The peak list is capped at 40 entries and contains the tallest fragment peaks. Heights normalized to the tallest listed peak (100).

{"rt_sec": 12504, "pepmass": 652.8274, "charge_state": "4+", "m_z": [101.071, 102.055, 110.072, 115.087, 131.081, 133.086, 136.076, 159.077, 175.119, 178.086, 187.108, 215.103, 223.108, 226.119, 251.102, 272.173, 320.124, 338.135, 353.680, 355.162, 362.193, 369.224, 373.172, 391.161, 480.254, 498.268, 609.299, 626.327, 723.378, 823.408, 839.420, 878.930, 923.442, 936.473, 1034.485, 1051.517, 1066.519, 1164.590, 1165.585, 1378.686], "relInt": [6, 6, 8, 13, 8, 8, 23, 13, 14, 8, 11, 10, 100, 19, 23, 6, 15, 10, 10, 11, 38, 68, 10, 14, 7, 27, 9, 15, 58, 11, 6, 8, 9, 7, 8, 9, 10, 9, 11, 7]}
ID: SYSAVDVLQTLEHVDLDPQEPPR
Chance of being right: 0.99
Modifications: none
Elemental formula: C114H178N30O40
Theoretical neutral mass: 2607.2817 Da
Precursor mass error: -0.4 ppm
Explained intensity: 87%
Neutral mass: 2607.280 Da
Fragment matches: 101.071 is Q immonium | 102.055 is E immonium | 110.072 is H immonium | 131.081 is SA-CO internal | 136.076 is Y immonium | 159.077 is SA internal | 175.119 is y1 | 187.108 is VD-CO internal | 215.103 is VD internal | 223.108 is a2 | 226.119 is PQ internal | 251.102 is b2 | 272.173 is y2 | 320.124 is b3-H2O | 338.135 is b3 | 353.680 is y6-NH3++ | 355.162 is PQE internal | 362.193 is y6++ | 369.224 is y3 | 373.172 is SAVD internal | 391.161 is b4-H2O | 480.254 is y4-H2O | 498.268 is y4 | 609.299 is y5-NH3 | 626.327 is y5 | 723.378 is y6 | 823.408 is y14++ | 878.930 is y15-NH3++ | 1066.519 is y9 | 1165.585 is y10

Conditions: The sample under study is from Homo sapiens. The digestion used trypsin. Fragmentation: HCD.